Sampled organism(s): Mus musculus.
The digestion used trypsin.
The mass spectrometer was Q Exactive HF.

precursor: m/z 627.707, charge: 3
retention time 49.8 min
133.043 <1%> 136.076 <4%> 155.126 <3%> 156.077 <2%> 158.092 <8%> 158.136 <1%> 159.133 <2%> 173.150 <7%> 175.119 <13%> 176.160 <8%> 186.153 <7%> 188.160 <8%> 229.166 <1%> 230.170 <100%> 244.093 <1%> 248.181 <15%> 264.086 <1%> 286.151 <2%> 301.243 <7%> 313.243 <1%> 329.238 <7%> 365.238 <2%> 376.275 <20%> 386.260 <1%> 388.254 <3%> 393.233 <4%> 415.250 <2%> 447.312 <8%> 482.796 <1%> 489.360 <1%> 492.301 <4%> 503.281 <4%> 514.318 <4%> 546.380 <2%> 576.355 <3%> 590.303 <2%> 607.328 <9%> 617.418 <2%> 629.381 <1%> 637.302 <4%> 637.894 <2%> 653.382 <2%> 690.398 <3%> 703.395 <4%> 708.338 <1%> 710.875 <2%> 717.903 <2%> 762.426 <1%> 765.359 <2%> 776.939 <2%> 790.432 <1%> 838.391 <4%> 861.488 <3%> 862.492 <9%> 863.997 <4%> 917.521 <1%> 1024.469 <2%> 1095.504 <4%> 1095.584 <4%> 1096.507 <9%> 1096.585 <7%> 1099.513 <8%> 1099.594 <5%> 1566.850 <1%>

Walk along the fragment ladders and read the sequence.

The neutral mass calculated from the precursor m/z 627.707 and charge 3+ is 1880.099 Da.

y-ion ladder, read starting at the C-terminus, from H2O plus a proton (19.018):
y1 376.275: +357.257 = K(+229.16)
y2 447.312: +71.037 = A
y3 576.355: +129.043 = E
y4 690.398: +114.043 = N
y6 917.521: +227.123 = a gap, perhaps A + R, or L/I + N, or Q + V
Gap between the last y ion and the whole peptide (MH+): 963.59 = a gap that this step does not resolve

b series (read from the N-terminus; start 1.007, a proton):
b1 329.238: +328.231 = V with the terminal +229.16
b2 492.301: +163.063 = Y
b3 607.328: +115.027 = D

Joining the ladders at b 607.328 and y 917.521: 357.26 = K(+229.16)

Reading, N- to C-terminus: [TMT6plex]-VYDK[TMT6plex](227.123 Da)NEAK[TMT6plex] (unresolved stretches are given as masses).

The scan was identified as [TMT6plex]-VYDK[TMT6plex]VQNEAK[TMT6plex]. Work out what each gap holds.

VQ accounts for the 227.123 gap (calc. 227.127).
Calculated mass 1880.098 Da; observed 1880.099 Da.

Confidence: high, 99%
Peak annotations:
mz,ion
230.17,whole tag
376.28,y1
607.33,b3
447.31,y2
301.24,a1
329.24,b1
136.08,immonium Y
492.30,b2
576.36,y3
690.40,y4
637.89,y7^2
776.94,y9^2
717.90,b8^2
653.38,b7^2
482.80,b4^2
917.52,y6
629.38,y7-NH3^2